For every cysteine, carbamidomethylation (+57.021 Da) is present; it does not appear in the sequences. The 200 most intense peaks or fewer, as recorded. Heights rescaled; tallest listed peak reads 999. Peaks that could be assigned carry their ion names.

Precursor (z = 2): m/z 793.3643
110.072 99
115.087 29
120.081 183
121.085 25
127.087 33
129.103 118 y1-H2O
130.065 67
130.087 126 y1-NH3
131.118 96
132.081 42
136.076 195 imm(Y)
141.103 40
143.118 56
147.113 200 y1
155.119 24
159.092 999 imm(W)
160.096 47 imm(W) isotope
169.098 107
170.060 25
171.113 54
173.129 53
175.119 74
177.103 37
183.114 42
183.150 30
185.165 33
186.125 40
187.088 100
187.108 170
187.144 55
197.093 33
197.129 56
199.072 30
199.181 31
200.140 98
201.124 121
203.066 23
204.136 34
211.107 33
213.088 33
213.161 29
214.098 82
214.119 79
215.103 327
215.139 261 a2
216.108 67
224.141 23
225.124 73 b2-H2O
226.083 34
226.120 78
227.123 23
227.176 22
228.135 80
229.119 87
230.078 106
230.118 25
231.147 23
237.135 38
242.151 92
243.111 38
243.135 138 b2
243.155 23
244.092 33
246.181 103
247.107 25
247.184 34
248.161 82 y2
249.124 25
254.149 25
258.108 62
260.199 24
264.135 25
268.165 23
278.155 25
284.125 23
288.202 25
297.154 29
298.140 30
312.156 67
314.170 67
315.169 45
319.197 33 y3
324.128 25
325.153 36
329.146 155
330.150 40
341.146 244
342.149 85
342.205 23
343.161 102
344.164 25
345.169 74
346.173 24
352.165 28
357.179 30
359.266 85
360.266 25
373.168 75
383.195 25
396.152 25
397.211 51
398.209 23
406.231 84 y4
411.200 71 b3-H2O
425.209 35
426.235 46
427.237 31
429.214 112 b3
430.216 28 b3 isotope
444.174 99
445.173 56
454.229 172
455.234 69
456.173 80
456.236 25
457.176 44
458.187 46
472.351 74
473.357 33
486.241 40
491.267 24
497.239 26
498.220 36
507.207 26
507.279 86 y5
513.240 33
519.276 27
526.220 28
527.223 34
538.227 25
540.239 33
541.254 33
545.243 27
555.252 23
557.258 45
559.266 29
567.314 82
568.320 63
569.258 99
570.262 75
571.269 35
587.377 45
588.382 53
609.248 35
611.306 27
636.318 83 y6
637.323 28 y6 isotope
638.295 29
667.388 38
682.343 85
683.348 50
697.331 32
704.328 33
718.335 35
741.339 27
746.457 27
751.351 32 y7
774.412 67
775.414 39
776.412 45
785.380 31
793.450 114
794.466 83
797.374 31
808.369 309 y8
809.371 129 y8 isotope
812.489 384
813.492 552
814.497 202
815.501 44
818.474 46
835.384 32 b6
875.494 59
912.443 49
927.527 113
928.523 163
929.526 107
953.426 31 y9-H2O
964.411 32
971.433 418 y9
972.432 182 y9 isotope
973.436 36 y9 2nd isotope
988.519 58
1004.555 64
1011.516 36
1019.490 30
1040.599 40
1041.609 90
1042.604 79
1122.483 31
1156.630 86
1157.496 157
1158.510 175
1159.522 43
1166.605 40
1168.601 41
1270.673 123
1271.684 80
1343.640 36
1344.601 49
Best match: ELWWYGDETSATK (prob. 99%)
Chemical formula: C73H100N16O24 | Calculated mass: 1584.7096 Da | Precursor error: +2.8 ppm | Matched intensity: 27% | Bonds covered: 11 of 12 | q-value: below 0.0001 | Observed mass: 1584.714 Da | Stretches of unproven order: E1-L2

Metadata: The protease used was trypsin. Fragmented by HCD.